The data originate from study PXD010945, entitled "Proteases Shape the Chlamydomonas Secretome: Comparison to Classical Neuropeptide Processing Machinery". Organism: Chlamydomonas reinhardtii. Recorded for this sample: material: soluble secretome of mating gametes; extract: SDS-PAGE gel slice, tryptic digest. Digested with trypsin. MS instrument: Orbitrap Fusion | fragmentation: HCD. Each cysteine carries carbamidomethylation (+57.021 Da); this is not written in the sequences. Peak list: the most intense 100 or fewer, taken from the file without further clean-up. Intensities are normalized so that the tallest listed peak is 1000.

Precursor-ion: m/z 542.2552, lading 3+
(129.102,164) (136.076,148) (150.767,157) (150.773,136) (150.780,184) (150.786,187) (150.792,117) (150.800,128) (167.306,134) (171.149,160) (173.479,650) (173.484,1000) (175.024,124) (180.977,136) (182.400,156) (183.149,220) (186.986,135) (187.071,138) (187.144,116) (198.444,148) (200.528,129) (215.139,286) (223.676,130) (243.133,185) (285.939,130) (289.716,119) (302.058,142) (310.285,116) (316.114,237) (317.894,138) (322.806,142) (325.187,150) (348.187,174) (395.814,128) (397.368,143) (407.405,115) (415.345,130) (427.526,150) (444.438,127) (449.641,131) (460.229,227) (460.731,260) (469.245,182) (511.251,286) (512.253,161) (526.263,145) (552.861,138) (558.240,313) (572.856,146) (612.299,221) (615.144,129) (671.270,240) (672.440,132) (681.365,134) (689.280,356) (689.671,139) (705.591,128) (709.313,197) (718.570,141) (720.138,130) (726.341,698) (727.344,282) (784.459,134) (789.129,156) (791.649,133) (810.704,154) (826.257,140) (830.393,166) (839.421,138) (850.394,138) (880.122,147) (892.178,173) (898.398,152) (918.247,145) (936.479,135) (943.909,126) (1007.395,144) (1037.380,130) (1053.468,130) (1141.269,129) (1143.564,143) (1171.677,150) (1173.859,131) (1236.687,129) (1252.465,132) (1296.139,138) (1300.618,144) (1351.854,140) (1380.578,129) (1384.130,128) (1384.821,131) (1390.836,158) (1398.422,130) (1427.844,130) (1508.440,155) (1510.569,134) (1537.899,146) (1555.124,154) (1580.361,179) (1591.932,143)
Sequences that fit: {"LEEGEMPLNTYSNK": 0.99}
PTMs: none; Calculated mass: 1623.7450 Da; Precursor mass error: -0.8 ppm; Share of listed intensity explained: 28%; Backbone bonds with an ion: 8 of 13; Measured neutral mass: 1623.744 Da
Peak assignments: 129.102 is y1-H2O, 136.076 is imm Y, 215.139 is a2, 243.133 is b2, 316.114 is internal EEG, 325.187 is internal PLN, 348.187 is y3, 460.229 is y8-NH3++, 460.731 is y8-NH3++ isotope, 511.251 is y4, 512.253 is y4 isotope, 558.240 is b5, 612.299 is y5, 671.270 is b6-H2O, 689.280 is b6, 709.313 is y6-NH3, 726.341 is y6, 727.344 is y6 isotope, 839.421 is y7, 936.479 is y8